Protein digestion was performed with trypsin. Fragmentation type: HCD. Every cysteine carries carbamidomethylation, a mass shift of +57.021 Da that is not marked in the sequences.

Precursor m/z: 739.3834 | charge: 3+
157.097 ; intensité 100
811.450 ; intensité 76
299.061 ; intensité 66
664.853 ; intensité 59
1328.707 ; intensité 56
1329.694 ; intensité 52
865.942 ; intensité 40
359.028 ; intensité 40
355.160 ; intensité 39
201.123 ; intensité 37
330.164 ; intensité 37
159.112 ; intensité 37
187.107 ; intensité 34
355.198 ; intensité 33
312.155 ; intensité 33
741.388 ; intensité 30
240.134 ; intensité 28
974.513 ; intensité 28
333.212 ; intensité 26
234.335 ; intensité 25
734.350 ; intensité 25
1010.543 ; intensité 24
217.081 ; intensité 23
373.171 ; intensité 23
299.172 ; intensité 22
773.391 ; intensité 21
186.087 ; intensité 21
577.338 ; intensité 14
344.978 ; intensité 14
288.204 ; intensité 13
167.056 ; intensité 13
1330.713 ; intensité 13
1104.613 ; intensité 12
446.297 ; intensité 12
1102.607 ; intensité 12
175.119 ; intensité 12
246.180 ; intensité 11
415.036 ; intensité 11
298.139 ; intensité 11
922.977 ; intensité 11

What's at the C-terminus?
Lysine, written K.

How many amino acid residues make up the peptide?
Number of residues: 19.

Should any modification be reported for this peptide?
Yes. The peptide carries the following: carbamylation on the N-terminus.

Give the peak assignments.
y2 +VK 246.180; y3 +S 333.212; y4 +L 446.297; y5 +M 577.338; y7 +PH 811.450; y8 +Y 974.513; y9 +K 1102.607; y11 +PE 1328.707; y11 2+ 664.853; y15 2+ 865.942; b1 +[Carbamyl]-L 157.097; b3 +TD 373.171; b2-H2O 240.134; b3-H2O 355.160; int. SV-CO 159.112; int. SV 187.107; int. IS 201.123; int. TD 217.081; int. TDI-H2O 312.155; int. TDI 330.164; int. PEK 355.198

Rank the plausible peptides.
* [Carbamyl]-LTDISVTDPEKYPHMLSVK | 99%

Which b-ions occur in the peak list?
b1 and b3.

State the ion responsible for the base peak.
For m/z 157.097, the assignment is b1: the first residue (L), charge 1+.

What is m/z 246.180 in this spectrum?
m/z 246.180 is assigned as y2, that is, the last 2 residues (VK), charge 1+.

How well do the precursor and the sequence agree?
Error in ppm: +4.0 (calculated m/z 739.3804).